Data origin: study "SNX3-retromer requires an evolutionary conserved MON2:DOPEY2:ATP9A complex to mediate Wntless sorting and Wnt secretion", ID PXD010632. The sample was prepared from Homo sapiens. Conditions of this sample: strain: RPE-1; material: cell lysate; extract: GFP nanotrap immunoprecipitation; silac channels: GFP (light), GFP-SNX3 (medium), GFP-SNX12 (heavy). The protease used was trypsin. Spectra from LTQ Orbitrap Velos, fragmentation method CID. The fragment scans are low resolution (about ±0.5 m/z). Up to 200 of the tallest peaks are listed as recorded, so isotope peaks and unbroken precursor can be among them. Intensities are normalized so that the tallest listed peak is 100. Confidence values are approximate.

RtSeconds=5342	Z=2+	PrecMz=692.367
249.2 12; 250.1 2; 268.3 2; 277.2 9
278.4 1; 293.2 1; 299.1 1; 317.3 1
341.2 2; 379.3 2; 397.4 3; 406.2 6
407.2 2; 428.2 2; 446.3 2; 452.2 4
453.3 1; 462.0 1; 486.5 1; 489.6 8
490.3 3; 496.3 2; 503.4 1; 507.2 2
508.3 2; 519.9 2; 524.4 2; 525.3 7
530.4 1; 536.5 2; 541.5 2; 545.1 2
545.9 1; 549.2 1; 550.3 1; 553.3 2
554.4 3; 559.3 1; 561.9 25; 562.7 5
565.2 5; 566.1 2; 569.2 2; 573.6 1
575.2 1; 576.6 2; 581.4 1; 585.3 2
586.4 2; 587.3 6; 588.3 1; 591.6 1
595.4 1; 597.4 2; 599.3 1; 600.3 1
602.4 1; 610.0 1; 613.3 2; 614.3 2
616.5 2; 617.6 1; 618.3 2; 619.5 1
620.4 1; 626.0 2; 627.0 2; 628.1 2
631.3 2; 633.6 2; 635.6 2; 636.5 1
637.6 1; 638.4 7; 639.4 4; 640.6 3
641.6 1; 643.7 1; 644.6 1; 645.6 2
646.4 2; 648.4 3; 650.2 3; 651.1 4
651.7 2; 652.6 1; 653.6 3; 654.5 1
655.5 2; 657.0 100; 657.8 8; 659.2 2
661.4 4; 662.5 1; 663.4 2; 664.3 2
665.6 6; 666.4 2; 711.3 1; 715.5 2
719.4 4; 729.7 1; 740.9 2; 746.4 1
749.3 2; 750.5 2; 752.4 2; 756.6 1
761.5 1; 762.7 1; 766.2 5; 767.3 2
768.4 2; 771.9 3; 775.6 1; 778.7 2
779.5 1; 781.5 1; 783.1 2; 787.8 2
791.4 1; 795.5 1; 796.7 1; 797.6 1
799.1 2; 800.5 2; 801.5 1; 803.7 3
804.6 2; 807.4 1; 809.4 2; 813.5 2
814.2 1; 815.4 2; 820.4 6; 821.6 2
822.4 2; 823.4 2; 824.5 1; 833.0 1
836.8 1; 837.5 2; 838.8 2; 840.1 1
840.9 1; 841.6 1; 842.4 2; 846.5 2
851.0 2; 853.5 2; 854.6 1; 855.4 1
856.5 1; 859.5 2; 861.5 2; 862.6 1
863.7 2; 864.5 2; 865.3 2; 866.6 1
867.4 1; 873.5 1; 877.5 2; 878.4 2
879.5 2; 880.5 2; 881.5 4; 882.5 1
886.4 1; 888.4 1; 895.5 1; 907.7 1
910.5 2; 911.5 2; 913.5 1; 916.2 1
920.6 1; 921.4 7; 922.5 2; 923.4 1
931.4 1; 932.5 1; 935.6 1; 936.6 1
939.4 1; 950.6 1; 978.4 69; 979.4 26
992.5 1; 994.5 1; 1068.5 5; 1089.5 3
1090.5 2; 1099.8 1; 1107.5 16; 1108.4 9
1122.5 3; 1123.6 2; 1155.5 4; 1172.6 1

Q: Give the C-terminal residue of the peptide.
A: That is lysine (K).

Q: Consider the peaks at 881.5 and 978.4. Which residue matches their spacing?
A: The gap equals 96.9 and corresponds to proline (P), which has a residue mass of 97.1.

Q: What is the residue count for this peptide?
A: A total of 11 residues.

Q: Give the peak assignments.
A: a2+ = 249.2 | b2+ = 277.2 | y3-H2O+ = 379.3 | y3+ = 397.4 | b3+ = 406.2 | b3+ 13C = 407.2 | y8++ = 489.6 | y4+ = 525.3 | b5+ = 618.3 | y5+ = 638.4 | y7+ = 881.5 | y7+ 13C = 882.5 | y8+ = 978.4 | y8+ 13C = 979.4 | y9-H2O+ = 1089.5 | y9-H2O+ 13C = 1090.5 | y9+ = 1107.5 | y9+ 13C = 1108.4

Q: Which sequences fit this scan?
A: {"LYEPDQLQELK[Label:13C(6)15N(2)]": "99%"}

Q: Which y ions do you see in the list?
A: y3, y4, y5, y7, y8 and y9.

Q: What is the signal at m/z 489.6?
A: m/z 489.6 is labelled y8++, which refers to the last 8 residues (PDQLQELK), charge 2+.

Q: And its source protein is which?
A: Constitutive coactivator of PPAR-gamma-like protein 1 (FAM120A, Q9NZB2), residues 748 to 758.

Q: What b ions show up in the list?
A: b2, b3 and b5.